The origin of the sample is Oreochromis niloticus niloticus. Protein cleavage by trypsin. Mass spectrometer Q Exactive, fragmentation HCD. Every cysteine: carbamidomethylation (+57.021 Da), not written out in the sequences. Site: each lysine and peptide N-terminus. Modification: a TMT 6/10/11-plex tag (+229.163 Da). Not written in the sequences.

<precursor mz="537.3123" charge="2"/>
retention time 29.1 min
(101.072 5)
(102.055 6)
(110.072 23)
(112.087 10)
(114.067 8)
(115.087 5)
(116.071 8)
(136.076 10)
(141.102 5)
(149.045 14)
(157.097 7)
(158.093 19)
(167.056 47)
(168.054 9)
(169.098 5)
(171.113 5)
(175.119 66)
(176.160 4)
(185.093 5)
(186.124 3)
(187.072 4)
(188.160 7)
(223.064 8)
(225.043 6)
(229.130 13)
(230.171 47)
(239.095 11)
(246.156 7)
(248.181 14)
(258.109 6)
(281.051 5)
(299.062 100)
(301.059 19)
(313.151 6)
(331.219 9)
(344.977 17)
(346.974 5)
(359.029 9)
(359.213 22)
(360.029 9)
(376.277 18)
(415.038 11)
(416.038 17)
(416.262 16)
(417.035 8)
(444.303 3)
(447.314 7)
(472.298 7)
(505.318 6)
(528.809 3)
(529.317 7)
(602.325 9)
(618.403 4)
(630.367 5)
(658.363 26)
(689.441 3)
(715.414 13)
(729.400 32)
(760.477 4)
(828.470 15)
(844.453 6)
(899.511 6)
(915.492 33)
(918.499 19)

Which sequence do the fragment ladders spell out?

The precursor at m/z 537.3123 with charge 2+ has a neutral mass of 1072.610 Da.

y ladder, starting at 19.018 for water plus a proton, read from the C-terminus:
y1 175.119: +156.101 = R
y2 246.156: +71.037 = A
y4 416.262: +170.106 = possibly A + V, or G + L/I (order not shown)
y 602.325: +186.063 = possibly W, or A + D, or E + G (order not shown)
y 715.414: +113.089 = L/I
MH+ - last y ion: 358.20 = E with the terminal +229.16

b-ion ladder, read starting at the N-terminus, from a single proton (1.007):
b1 359.213: +358.206 = E with the terminal +229.16
b2 472.298: +113.085 = L/I
b3 529.317: +57.019 = G
b4 658.363: +129.046 = E
b5 729.400: +71.037 = A
b6 828.470: +99.070 = V
b7 899.511: +71.041 = A
Step from the last b ion to MH+ less water: 156.10 = R

Assigned peptide EIGEAVAR, theoretical mass 1072.608 Da. Note that the steps do not separate L from I.

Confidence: secure
Annotated peaks: 102.06 imm. E; 112.09 imm. R-NH3; 158.09 y1-NH3; 175.12 y1; 229.13 y2-NH3; 230.17 cleaved tag; 246.16 y2; 258.11 int. GEA; 331.22 a1; 359.21 b1; 416.26 y4; 444.30 a2; 472.30 b2; 529.32 b3; 602.33 y6; 630.37 a4; 658.36 b4; 715.41 y7; 729.40 b5; 828.47 b6; 899.51 b7